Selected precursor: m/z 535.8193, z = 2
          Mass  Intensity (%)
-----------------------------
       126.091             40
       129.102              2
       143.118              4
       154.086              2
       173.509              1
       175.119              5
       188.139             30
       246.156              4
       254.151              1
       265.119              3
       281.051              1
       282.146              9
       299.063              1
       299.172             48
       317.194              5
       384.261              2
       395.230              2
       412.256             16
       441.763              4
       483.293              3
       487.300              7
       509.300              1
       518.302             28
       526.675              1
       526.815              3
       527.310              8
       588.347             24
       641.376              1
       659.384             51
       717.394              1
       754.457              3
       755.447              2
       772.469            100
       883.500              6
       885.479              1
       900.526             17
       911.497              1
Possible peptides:
1. LAGVAAIK[+58.0055]GGR (0.25)
2. AVAQLGKDLR (0.05)
Different peptides fit this precursor.
Neutral mass: 1069.624 Da
Peak assignments, taking the likeliest candidate:
y1: 175.12
y5: 588.35
y6: 659.38
b5: 412.26
b6: 483.29
a5: 384.26
p-18^2+: 526.82
p-17^2+: 527.31
internal AGVA: 299.17

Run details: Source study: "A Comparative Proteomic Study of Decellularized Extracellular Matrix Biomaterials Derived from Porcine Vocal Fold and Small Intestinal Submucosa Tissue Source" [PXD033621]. Sample source (organism): Sus scrofa. The protease here was trypsin. The instrument was Orbitrap Fusion.